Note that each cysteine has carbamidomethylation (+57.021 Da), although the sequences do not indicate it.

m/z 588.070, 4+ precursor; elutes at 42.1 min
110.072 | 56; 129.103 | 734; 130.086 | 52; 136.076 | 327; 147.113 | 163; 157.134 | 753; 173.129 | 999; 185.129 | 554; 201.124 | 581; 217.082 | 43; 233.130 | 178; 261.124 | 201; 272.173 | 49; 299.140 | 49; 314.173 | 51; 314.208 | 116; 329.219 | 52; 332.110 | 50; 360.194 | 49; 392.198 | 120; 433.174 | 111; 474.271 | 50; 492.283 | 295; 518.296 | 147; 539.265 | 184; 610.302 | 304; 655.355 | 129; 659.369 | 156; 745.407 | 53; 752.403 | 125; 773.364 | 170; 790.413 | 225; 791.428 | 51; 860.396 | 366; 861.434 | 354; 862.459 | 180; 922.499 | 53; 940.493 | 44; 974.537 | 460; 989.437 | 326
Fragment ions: immonium H at 110.072; y1-H2O at 129.103; y1-NH3 at 130.086; immonium Y at 136.076; y1 at 147.113; a2 at 173.129; b2 at 201.124; b3 at 329.219; int. PYV at 360.194; b4-H2O at 474.271; b4 at 492.283; y5 at 518.296; y6 at 655.355; b6 at 752.403; b8 at 922.499; y9 at 940.493
Matches: {"SLKYPYVAVM[Oxidation]LKVADHSGQVK": 0.90}
Modifications: oxidation on M10
Molecular formula: C107H173N27O30S
Calculated mass: 2348.2562 Da
Protein: COMM domain-containing protein 6 (COMMD6, Q7Z4G1)
Residues: 37-57
Species: Homo sapiens

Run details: The biological material was derived from Homo sapiens. For digestion, trypsin was used. How were the ions fragmented? By HCD.